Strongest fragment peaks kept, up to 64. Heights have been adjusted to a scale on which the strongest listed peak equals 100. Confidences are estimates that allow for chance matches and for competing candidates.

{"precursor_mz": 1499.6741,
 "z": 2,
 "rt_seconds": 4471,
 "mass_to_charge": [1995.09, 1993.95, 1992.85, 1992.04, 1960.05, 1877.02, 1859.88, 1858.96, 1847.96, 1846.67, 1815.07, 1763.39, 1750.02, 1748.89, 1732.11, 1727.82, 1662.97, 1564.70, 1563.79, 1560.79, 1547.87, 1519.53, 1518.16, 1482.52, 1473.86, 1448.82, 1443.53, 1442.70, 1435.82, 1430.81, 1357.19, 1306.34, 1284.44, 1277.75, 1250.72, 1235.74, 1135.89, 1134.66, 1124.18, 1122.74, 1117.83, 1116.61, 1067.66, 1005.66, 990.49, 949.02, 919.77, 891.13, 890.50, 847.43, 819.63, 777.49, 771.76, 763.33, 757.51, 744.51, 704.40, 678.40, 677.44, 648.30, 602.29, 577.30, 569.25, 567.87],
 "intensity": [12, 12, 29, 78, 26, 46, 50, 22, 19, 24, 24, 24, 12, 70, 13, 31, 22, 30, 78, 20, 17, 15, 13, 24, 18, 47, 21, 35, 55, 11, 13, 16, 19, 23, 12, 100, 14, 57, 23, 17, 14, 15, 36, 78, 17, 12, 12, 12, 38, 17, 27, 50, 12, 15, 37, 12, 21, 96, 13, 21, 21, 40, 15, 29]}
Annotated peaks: 577.30 is y5; 678.40 is y6; 777.49 is y7; 847.43 is b8-H2O; 890.50 is y8; 990.49 is b10-NH3; 1005.66 is y9; 1067.66 is y20++; 1116.61 is y10-H2O; 1122.74 is b11; 1124.18 is y21++; 1134.66 is y10; 1235.74 is y11; 1250.72 is b12; 1430.81 is y13-H2O; 1435.82 is b14; 1448.82 is y13; 1563.79 is y14; 1564.70 is y14 13C; 1748.89 is y16; 1750.02 is y16 13C; 1847.96 is b18-NH3; 1858.96 is y17-H2O; 1877.02 is y17; 1992.04 is y18; 1992.85 is y18 13C
Proposed peptides: {"N[Deamidated]SEGVYTLAADQNADNVTEDIVTSEEGR": "85%"}
Formula: C122H192N34O54
Theoretical neutral mass: 2997.3323 Da
Mass error: +0.4 ppm
Cleavages seen: 14 of 27
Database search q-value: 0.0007
Protein: LPXTG-motif cell wall anchor domain-containing protein/fimbrial isopeptide formation D2 domain-containing protein (SAMN02745229_01516, A0A1M5YIL5)
Organism: Butyrivibrio fibrisolvens
Residues the ladder does not order: N1-T7, N13-A14, N16-V17, S24-R28

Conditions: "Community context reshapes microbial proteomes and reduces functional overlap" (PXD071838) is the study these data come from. The peptides come from proteins digested with trypsin. Fragmentation = CID. Fragment tolerance: 0.5 m/z.